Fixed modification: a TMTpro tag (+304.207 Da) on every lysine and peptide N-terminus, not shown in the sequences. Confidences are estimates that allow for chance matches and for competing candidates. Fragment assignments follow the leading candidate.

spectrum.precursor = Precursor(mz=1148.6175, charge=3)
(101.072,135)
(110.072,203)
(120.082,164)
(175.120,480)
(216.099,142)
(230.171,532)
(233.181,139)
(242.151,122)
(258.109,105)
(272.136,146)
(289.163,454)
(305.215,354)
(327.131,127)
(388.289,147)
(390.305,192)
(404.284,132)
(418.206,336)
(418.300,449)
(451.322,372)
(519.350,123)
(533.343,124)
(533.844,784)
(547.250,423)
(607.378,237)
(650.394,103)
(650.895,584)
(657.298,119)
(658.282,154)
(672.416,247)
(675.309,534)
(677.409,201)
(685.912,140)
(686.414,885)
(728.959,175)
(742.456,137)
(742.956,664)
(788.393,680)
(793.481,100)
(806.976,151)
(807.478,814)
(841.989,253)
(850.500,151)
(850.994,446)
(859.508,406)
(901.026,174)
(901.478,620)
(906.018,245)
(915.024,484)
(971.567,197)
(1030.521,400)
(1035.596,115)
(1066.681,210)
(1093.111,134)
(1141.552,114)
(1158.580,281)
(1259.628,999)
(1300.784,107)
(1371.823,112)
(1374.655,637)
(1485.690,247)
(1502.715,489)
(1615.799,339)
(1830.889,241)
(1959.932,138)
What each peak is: 101.072 -> immonium Q, 120.082 -> immonium F, 175.120 -> y1, 216.099 -> internal-SQ, 242.151 -> internal-QL, 258.109 -> internal-QE, 272.136 -> y2-NH3, 289.163 -> y2, 305.215 -> cleaved tag, 390.305 -> a1, 418.206 -> y3, 418.300 -> b1, 519.350 -> b2, 533.844 -> b4++, 547.250 -> y4, 607.378 -> b5++, 650.895 -> b6++, 657.298 -> y5-H2O, 658.282 -> y5-NH3, 675.309 -> y5, 677.409 -> b7-H2O++, 686.414 -> b7++, 742.956 -> b8++, 788.393 -> y6, 807.478 -> b9++, 841.989 -> b10-H2O++, 850.994 -> b10++, 901.478 -> y7, 906.018 -> b11-H2O++, 915.024 -> b11++, 971.567 -> b12++, 1030.521 -> y8, 1035.596 -> b13++, 1066.681 -> b4, 1093.111 -> b14++, 1141.552 -> y9-NH3, 1158.580 -> y9, 1259.628 -> y10, 1300.784 -> b6, 1371.823 -> b7, 1374.655 -> y11, 1485.690 -> y12-NH3, 1502.715 -> y12, 1615.799 -> y13, 1830.889 -> y15, 1959.932 -> y16
Call: LTKDFSALESQLQDTQELLQEENR
Reliability: 99%
Other candidates: none found
Mods: only the fixed ones; Elemental formula: C136[13C]14H245N35[15N]4O52; Calculated monoisotopic mass: 3442.8077 Da; Intensity explained: 82%; Bonds covered: 22 of 23; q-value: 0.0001; Organism: Mus musculus; Observed mass: 3442.831 Da; Order taken from the database: K3-D4

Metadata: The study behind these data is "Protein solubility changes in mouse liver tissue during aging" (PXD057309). Sample species: Mus musculus. Proteins were subjected to digestion with trypsin. Spectra from Orbitrap Exploris 480, fragmentation method HCD.